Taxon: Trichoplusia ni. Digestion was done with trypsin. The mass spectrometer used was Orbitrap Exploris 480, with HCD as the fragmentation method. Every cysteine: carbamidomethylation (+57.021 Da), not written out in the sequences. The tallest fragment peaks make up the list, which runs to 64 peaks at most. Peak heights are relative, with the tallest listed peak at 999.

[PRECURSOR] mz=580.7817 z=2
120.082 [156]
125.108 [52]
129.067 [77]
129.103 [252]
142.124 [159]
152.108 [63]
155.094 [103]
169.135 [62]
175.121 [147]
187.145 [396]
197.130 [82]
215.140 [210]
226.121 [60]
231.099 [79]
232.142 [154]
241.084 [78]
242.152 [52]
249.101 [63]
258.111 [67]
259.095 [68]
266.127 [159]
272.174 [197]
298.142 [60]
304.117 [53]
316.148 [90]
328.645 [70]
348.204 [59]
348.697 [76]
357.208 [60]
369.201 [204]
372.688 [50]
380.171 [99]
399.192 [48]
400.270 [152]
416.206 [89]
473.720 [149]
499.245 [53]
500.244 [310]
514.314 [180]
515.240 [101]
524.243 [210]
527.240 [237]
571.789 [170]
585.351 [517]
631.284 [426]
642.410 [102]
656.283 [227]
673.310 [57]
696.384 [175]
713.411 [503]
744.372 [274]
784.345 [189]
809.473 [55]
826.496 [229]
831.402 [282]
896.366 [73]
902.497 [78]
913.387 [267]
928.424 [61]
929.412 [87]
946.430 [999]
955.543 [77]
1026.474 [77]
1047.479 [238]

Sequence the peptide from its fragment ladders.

Precursor record: m/z 580.7817 | charge 2+ | neutral mass 1159.549 Da.

y ladder from the C-terminus, baseline water + proton = 19.018:
y1 175.121: +156.103 = R
y2 232.142: +57.021 = G
y3 369.201: +137.059 = H
y4 500.244: +131.043 = M
y5 631.284: +131.040 = M
y6 744.372: +113.088 = L/I
y7 831.402: +87.030 = S
y8 946.430: +115.028 = a mass that would fit D
y9 1047.479: +101.049 = T
From the last y ion up to MH+: 113.08 = L/I

These singly charged ions give only part of the sequence: LT(115.028 Da)SLMMHGR. Leu and Ile weigh the same, so both are written L.

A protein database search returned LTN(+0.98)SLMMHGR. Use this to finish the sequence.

The gap of 115.028 is N(+0.98), calculated 115.027.
Its calculated mass is 1159.548 Da, and the precursor gives 1159.549.

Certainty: 0.99
What each peak is: 175.121 is y1, 232.142 is y2, 369.201 is y3, 500.244 is y4, 631.284 is y5, 316.148 is y5++, 744.372 is y6, 372.688 is y6++, 831.402 is y7, 416.206 is y7++, 946.430 is y8, 473.720 is y8++, 1047.479 is y9, 524.243 is y9++, 215.140 is b2, 928.424 is y8-H2O, 515.240 is y9-H2O++, 197.130 is b2-H2O, 399.192 is b4-H2O, 187.145 is a2, 304.117 is internal TN(+0.98)S